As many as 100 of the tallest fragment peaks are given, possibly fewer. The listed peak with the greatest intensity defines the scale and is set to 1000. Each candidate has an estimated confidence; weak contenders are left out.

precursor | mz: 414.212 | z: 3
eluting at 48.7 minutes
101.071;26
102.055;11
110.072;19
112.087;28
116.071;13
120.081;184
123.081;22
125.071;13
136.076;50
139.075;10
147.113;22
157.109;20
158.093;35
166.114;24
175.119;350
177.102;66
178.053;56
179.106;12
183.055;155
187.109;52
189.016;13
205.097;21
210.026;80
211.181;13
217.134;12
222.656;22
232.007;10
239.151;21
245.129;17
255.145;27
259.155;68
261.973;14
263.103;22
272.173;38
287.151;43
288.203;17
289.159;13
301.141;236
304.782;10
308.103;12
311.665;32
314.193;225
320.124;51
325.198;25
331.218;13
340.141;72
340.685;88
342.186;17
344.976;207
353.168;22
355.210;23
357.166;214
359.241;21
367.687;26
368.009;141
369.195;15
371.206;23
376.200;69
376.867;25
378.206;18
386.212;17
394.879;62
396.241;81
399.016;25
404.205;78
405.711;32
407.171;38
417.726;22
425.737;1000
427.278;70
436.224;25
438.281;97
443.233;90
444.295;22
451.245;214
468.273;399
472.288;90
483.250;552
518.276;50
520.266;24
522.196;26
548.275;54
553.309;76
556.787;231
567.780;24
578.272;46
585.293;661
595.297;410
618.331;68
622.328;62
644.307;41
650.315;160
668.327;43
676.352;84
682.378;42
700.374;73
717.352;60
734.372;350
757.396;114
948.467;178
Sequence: AGFDVRC(+47.98)IRR 0.90
Modified residues: trioxidation on C7
Monoisotopic mass: 1239.6142 Da
Intensity explained: 54%
Bond coverage: 9 of 9
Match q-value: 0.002
Protein: Betaine lipid synthase (BTA1, Q6DN05)
Protein's organism: Chlamydomonas reinhardtii
Measured neutral mass: 1239.614 Da
Order not shown by the fragments: none
Peak identities: a2 (101.071), imm. R-NH3 (112.087), imm. F (120.081), y1-H2O (157.109), y1-NH3 (158.093), y2^2 (166.114), y1 (175.119), internal GF-CO (177.102), internal GF (205.097), y3^2 (222.656), internal FD (263.103), internal RC(+47.98) (308.103), y2-NH3 (314.193), internal GFD (320.124), y2 (331.218), y5-NH3^2 (367.687), internal DVR (371.206), y5^2 (376.200), internal VRC(+47.98) (407.171), y6^2 (425.737), y3-NH3 (427.278), y7^2 (483.250), internal FDVR (518.276), internal DVRC(+47.98) (522.196), y8-NH3^2 (548.275), y8^2 (556.787), y4-NH3 (578.272), y9^2 (585.293), y4 (595.297), y5-NH3 (734.372), y7-NH3 (948.467)

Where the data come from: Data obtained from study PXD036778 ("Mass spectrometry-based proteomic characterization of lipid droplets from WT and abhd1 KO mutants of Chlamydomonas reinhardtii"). In terms of species, the sample is from Chlamydomonas reinhardtii. Lipid droplets were isolated from nitrogen-starved Chlamydomonas reinhardtii wild type and two abhd1 insertional knockout mutants. Label-free proteomics compares the LD protein composition between the mutants and wild type, with three replicates each. Conditions of this sample: material: isolated lipid droplets; treatment: nitrogen starvation; genotype: abhd1-2 knockout. For digestion, trypsin was used. Measurements were performed with Q Exactive HF as the instrument.